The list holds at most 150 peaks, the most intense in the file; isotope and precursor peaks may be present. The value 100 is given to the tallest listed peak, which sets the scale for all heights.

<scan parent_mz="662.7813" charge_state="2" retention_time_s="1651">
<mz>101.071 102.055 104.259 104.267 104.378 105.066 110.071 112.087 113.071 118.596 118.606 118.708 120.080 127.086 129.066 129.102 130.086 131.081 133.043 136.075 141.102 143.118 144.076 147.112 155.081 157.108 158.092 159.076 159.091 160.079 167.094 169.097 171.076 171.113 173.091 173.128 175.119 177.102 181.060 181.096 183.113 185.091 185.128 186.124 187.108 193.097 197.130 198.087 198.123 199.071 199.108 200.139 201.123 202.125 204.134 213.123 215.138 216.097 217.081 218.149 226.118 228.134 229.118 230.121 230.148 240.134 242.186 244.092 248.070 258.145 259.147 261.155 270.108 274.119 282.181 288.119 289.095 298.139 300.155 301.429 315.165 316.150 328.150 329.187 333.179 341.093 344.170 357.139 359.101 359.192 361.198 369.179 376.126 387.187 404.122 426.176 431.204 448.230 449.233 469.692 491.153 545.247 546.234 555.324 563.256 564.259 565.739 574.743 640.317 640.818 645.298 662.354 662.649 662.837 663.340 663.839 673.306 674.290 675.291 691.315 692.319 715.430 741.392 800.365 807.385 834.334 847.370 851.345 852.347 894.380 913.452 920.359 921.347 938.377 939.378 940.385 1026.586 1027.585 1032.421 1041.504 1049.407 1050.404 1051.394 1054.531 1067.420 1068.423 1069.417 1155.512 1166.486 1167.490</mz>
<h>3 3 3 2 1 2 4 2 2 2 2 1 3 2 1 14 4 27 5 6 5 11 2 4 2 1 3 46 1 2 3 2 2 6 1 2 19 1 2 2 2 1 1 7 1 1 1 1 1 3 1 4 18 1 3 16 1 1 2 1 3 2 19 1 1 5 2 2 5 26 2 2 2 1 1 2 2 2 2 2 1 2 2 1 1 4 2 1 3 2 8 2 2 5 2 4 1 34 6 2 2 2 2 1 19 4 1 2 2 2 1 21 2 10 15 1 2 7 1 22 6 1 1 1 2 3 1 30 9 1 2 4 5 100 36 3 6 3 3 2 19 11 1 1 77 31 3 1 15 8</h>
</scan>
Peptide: SAVESC(cam)QDSWR
Confidence: very strong
Other possibilities: -
Formula: C53H81N17O21S
Theoretical neutral mass: 1323.5514 Da
Bond coverage: 9 of 10
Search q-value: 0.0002
What each peak is:
* 101.071 = Q immonium
* 102.055 = E immonium
* 112.087 = R-NH3 immonium
* 131.081 = a2
* 133.043 = C(cam) immonium
* 143.118 = internal AV-CO
* 157.108 = y1-H2O
* 158.092 = y1-NH3
* 159.076 = b2
* 159.091 = W immonium
* 160.079 = b2 M+1
* 171.113 = internal AV
* 175.119 = y1
* 199.071 = internal ES-H2O
* 201.123 = internal VE-CO
* 202.125 = internal VE-CO M+1
* 216.097 = internal QD-CO
* 217.081 = internal ES
* 229.118 = internal VE
* 230.121 = internal VE M+1
* 230.148 = a3
* 240.134 = b3-H2O
* 244.092 = internal QD
* 248.070 = internal SC(cam)
* 258.145 = b3
* 259.147 = b3 M+1
* 274.119 = internal SW
* 289.095 = internal C(cam)Q
* 298.139 = internal VES-H2O
* 300.155 = internal AVE
* 316.150 = internal VES
* 344.170 = y2-NH3
* 359.192 = a4
* 361.198 = y2
* 369.179 = b4-H2O
* 376.126 = internal SC(cam)Q
* 387.187 = b4
* 404.122 = internal C(cam)QD
* 426.176 = y6 2+
* 431.204 = y3-NH3
* 448.230 = y3
* 449.233 = y3 M+1
* 469.692 = y7 2+
* 491.153 = internal SC(cam)QD
* 545.247 = y4-H2O
* 546.234 = y4-NH3
* 563.256 = y4
* 564.259 = y4 M+1
* 574.743 = y9-H2O 2+
* 673.306 = y5-H2O
* 674.290 = y5-NH3
* 675.291 = y5-NH3 M+1
* 691.315 = y5
* 692.319 = y5 M+1
* 851.345 = y6
* 852.347 = y6 M+1
* 920.359 = y7-H2O
* 921.347 = y7-NH3
* 938.377 = y7
* 939.378 = y7 M+1
* 940.385 = y7 M+2
* 1049.407 = y8-H2O
* 1050.404 = y8-H2O M+1
* 1067.420 = y8
* 1068.423 = y8 M+1
* 1069.417 = y8 M+2
* 1166.486 = y9
* 1167.490 = y9 M+1

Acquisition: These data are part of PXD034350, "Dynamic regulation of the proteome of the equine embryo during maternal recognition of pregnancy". The sample under study is from Equus caballus. The study examines how the proteome and transcriptome of the equine embryo change during maternal recognition of pregnancy. Embryos were collected by uterine flushing from mares on days 10 to 13 after ovulation, and proteins were compared mainly between small (≤5 mm) and large (≥7 mm) embryos. Recorded for this sample: material: embryo (conceptus). The peptides come from proteins digested with trypsin. Fragmentation: HCD; instrument: Q Exactive HF.